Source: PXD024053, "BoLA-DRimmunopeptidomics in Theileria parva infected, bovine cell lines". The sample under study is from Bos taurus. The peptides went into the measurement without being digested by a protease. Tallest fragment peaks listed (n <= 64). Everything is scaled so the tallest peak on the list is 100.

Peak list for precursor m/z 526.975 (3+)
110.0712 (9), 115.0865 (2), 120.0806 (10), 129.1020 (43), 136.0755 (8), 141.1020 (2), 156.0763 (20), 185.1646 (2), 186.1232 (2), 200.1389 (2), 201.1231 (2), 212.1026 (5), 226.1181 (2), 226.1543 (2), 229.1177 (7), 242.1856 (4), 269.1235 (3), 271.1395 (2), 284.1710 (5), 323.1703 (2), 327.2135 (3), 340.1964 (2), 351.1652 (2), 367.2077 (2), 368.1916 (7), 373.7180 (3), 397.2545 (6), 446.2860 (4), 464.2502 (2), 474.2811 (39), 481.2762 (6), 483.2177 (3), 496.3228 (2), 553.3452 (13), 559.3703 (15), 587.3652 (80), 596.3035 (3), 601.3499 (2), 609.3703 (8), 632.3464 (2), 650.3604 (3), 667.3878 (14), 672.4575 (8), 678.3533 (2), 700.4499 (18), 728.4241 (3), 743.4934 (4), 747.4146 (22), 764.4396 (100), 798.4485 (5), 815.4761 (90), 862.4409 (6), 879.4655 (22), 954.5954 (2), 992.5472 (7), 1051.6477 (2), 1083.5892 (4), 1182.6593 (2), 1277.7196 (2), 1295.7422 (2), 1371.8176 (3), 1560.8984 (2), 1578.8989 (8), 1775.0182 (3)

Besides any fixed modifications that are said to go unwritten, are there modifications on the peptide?
Modifications to report: none.

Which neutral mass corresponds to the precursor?
1577.903 Da, found by subtracting 1.00728 from the m/z and multiplying the difference by 3.

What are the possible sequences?
RGLFIIDPNGVIKH (prob. 99%)

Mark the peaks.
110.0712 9 imm H
115.0865 2 none
120.0806 10 imm F
129.1020 43 none
136.0755 8 none
141.1020 2 none
156.0763 20 y1
185.1646 2 none
186.1232 2 none
200.1389 2 none
201.1231 2 ID-CO internal
212.1026 5 PN internal
226.1181 2 none
226.1543 2 none
229.1177 7 ID internal
242.1856 4 IK internal
269.1235 3 PNG internal
271.1395 2 NGV internal
284.1710 5 y2
323.1703 2 none
327.2135 3 b3
340.1964 2 none
351.1652 2 none
367.2077 2 none
368.1916 7 PNGV internal
373.7180 3 none
397.2545 6 y3
446.2860 4 a4
464.2502 2 none
474.2811 39 b4
481.2762 6 PNGVI internal
483.2177 3 none
496.3228 2 y4
553.3452 13 y5
559.3703 15 a5
587.3652 80 b5
596.3035 3 none
601.3499 2 none
609.3703 8 PNGVIK internal
632.3464 2 none
650.3604 3 y6-NH3
667.3878 14 y6
672.4575 8 a6
678.3533 2 none
700.4499 18 b6
728.4241 3 none
743.4934 4 none
747.4146 22 y7-NH3
764.4396 100 y7
798.4485 5 b7-NH3
815.4761 90 b7
862.4409 6 y8-NH3
879.4655 22 y8
954.5954 2 none
992.5472 7 y9
1051.6477 2 none
1083.5892 4 b10
1182.6593 2 b11
1277.7196 2 none
1295.7422 2 b12
1371.8176 3 none
1560.8984 2 none
1578.8989 8 p
1775.0182 3 none

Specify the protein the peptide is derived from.
Thioredoxin-dependent peroxide reductase, mitochondrial (PRDX3, P35705), residues 185 to 198.